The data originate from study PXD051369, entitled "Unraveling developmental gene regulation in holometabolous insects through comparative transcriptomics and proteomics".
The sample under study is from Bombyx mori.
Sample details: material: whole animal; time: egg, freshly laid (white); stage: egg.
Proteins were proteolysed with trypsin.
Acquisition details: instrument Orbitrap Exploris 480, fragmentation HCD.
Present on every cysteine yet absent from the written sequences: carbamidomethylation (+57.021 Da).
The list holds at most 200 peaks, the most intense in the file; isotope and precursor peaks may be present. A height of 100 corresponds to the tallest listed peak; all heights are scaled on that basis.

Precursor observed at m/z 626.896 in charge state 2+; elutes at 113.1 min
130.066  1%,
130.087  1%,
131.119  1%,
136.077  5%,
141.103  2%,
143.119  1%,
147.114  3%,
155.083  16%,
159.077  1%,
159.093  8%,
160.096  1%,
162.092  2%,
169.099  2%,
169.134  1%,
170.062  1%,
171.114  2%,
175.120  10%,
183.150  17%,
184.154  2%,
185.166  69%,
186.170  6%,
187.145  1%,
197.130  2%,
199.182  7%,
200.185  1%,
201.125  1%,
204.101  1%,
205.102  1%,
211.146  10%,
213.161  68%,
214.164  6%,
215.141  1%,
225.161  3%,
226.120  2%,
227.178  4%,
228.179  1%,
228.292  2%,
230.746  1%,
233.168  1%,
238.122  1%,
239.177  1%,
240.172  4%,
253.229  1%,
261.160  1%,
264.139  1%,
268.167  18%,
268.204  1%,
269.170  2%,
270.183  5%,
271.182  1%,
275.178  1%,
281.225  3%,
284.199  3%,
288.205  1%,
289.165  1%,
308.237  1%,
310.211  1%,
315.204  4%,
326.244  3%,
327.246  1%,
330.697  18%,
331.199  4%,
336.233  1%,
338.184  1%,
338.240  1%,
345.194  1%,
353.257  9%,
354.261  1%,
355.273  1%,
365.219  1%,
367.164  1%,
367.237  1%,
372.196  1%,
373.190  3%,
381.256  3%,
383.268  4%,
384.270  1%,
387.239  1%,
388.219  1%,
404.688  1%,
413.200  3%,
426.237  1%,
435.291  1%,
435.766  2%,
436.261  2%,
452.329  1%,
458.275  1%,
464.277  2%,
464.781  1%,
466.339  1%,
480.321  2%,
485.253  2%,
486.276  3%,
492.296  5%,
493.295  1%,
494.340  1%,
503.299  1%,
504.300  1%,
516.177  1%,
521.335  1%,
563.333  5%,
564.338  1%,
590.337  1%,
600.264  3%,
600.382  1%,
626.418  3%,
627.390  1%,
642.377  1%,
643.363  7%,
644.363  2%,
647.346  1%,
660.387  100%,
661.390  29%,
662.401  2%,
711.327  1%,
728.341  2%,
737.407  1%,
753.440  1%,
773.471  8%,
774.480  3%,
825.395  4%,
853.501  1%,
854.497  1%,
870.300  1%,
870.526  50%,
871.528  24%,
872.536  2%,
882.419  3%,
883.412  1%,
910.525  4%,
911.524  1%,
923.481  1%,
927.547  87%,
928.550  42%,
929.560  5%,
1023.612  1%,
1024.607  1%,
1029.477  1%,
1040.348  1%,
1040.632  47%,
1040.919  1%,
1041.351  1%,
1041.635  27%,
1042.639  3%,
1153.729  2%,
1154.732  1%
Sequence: VLLGPLPAGFLR
Posterior probability: 99%
Mods: none | Chemical formula: C61H101N15O13 | Matched intensity: 86% | Backbone bonds with an ion: 9 of 11 | Protein match: Toll-interacting protein (A0A8R2M014) | Residues: 17-28 | Protein's organism: Bombyx mori | Order not shown by the fragments: V1-L2, G9-F10
Peaks accounted for: internal PA-28 (141.103), internal LG-28 (143.119), internal GP (155.083), internal PA (169.099), internal LG (171.114), y1 (175.120), internal PL-28 (183.150), internal PL-28 iso1 (184.154), a2 (185.166), a2 iso1 (186.170), internal LL-28 (199.182), internal LL-28 iso1 (200.185), internal PL (211.146), b2 (213.161), b2 iso1 (214.164), internal PAG (226.120), internal LL (227.178), internal LL iso1 (228.179), internal FL-28 (233.168), internal FL (261.160), internal LGP (268.167), internal LGP iso1 (269.170), internal LLG (284.199), y2 (288.205), b3-18 (308.237), b3 (326.244), b3 iso1 (327.246), y6(2+) (330.697), y6(2+) iso1 (331.199), a4 (355.273), internal GPLP (365.219), internal PAGF (373.190), b4 (383.268), b4 iso1 (384.270), y7(2+) (387.239), y8(2+) (435.766), internal PLPAG (436.261), a5 (452.329), y9(2+) (464.277), y9(2+) iso1 (464.781), b5 (480.321), internal PAGFL (486.276), y4 (492.296), y4 iso1 (493.295), y5 (563.333), y5 iso1 (564.338), y6-17 (643.363), y6-17 iso1 (644.363), y6 (660.387), y6 iso1 (661.390), y7 (773.471), y7 iso1 (774.480), y8-17 (853.501), y8-17 iso1 (854.497), y8 (870.526), y8 iso1 (871.528), y8 iso2 (872.536), y9-17 (910.525), y9-17 iso1 (911.524), y9 (927.547), y9 iso1 (928.550), y9 iso2 (929.560), y10-17 (1023.612), y10-17 iso1 (1024.607), y10 (1040.632), y10 iso1 (1041.635), y10 iso2 (1042.639)